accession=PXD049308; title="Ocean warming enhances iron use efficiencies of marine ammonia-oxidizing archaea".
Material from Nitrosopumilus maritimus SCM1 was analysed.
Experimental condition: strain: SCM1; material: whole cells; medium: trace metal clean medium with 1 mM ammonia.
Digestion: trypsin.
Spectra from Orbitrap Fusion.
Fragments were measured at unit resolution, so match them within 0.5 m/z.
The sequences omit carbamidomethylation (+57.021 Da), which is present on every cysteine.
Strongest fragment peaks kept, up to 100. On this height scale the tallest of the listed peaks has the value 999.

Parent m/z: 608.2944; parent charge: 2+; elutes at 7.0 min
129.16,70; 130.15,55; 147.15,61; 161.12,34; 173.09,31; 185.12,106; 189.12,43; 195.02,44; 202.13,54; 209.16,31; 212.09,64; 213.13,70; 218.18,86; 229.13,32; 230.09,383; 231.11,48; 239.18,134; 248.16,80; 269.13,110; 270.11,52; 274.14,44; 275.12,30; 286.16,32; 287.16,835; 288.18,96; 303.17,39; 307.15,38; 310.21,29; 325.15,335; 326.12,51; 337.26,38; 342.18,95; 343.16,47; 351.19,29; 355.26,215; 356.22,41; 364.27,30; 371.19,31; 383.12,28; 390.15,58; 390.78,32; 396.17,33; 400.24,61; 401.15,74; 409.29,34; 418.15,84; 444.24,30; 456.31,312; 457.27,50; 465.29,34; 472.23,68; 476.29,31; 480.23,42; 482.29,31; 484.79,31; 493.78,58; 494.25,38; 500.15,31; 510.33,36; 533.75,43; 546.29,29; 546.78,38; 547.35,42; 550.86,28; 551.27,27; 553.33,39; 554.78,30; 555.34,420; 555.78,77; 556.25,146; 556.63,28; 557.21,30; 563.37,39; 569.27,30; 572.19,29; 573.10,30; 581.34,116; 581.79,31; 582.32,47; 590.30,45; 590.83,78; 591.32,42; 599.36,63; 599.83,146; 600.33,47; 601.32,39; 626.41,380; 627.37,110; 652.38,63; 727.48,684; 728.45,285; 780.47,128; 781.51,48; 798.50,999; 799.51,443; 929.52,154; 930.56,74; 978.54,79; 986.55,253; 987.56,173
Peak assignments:
y1 +K: 147.15
y2 +A: 218.18
y3 +H: 355.26
y4 +T: 456.31
y5 +V: 555.34
y6 +A: 626.41
y7 +T: 727.48
y8 +A: 798.50
y9 +M: 929.52
y10 +G: 986.55
b2 +DN: 230.09
b3 +G: 287.16
b4 +M: 418.15
b6 +AT: 590.30
y1-H2O: 129.16
y3-H2O: 337.26
y8-H2O: 780.47
b2-H2O: 212.09
b2-NH3: 213.13
b3-H2O: 269.13
b4-NH3: 401.15
b5-NH3: 472.23
a2: 202.13
a4: 390.15
y3 isotope: 356.22
y4 isotope: 457.27
y6 isotope: 627.37
y7 isotope: 728.45
y8 isotope: 799.51
y9 isotope: 930.56
y10 isotope: 987.56
ID: DNGMATAVTHAK 99%
Modifications: none
Molecular formula: C49H82N16O18S
Monoisotopic mass: 1214.5714 Da
Mass error: +2.4 ppm
Backbone bonds with an ion: 10 of 11
From protein: Threonine synthase (Nmar_0833, A9A5L8)
Species: Nitrosopumilus maritimus
Order not fixed by the main ion series: D1-N2